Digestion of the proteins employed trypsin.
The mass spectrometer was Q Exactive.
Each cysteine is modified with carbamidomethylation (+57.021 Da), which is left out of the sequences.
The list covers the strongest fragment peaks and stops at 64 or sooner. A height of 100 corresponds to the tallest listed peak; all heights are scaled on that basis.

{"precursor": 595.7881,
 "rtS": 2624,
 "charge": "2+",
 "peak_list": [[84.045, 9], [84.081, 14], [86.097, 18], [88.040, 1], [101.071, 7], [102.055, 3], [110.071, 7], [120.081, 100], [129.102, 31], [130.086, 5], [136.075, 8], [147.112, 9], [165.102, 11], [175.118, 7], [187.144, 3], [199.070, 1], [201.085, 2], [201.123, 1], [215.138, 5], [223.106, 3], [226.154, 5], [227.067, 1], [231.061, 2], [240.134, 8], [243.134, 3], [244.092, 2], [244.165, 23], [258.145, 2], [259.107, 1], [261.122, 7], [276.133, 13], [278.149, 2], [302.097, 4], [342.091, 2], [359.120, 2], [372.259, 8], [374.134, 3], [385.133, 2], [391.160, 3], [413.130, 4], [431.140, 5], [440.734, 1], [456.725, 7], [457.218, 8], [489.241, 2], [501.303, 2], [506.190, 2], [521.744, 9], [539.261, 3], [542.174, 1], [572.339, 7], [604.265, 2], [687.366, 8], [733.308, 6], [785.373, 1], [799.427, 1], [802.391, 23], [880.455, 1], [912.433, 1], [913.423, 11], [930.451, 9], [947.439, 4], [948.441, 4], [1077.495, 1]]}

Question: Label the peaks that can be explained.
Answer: 147.11: y1 +K, 244.17: y2 +P, 372.26: y3 +K, 501.30: y4 +E, 572.34: y5 +A, 687.37: y6 +D, 802.39: y7 +D, 930.45: y8 +Q, 539.26: y9 2+ +F, 261.12: b2 +[Acetyl]-AF, 129.10: y1-H2O, 130.09: y1-NH3, 226.15: y2-H2O, 912.43: y8-H2O, 913.42: y8-NH3, 456.73: y8-H2O 2+, 457.22: y8-NH3 2+, 201.09: internal AE, 231.06: internal DD, 240.13: internal EK-H2O, 244.09: internal QD, 258.15: internal EK, 276.13: internal FQ, 302.10: internal DDA, 359.12: internal QDD, 391.16: internal FQD, 431.14: internal DDAE, 506.19: internal FQDD, 84.05: E-H2O immonium, 84.08: K-NH3 immonium, 88.04: D immonium, 101.07: Q immonium, 102.06: E immonium, 120.08: F immonium

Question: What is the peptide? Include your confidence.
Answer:
- [Acetyl]-AFQDDAEKPK, 99%

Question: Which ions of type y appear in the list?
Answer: y1, y2, y3, y4, y5, y6, y7, y8 and y9.